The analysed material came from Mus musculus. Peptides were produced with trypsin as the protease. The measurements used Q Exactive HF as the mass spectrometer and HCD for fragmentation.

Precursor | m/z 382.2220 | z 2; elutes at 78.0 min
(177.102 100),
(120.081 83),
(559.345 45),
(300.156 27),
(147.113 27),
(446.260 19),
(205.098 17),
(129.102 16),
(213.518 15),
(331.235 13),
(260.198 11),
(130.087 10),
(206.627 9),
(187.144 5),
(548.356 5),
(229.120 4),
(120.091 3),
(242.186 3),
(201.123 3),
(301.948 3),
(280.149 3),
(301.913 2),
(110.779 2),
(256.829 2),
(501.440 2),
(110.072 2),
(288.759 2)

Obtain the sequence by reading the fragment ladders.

Precursor record: m/z 382.2220 | charge 2+ | neutral mass 762.429 Da.

For the y series, read from the C-terminus and start from water plus a proton (19.018):
y1 147.113: +128.095 = K
y2 260.198: +113.085 = L/I
y3 331.235: +71.037 = A
y4 446.260: +115.025 = D
y5 559.345: +113.085 = L/I
From the end of the y ladder to the whole peptide (MH+): 204.09 = a gap that may be F + G (this step gives no order)

The steps fix <gap 204.09>LDALK, where a mass stands for residues that they leave open. Any L could be I.

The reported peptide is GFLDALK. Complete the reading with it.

- GF: calculated 204.090, observed 204.09
The whole peptide comes to 762.428 Da, against 762.429 measured.

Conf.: 0.99
Marked peaks:
ion	m/z
imm F	120.081
y1-H2O	129.102
y1-NH3	130.087
y1	147.113
a2	177.102
int. LD-CO	201.123
b2	205.098
int. LD	229.120
y2-H2O	242.186
y2	260.198
int. LDA	300.156
y3	331.235
y4	446.260
y5	559.345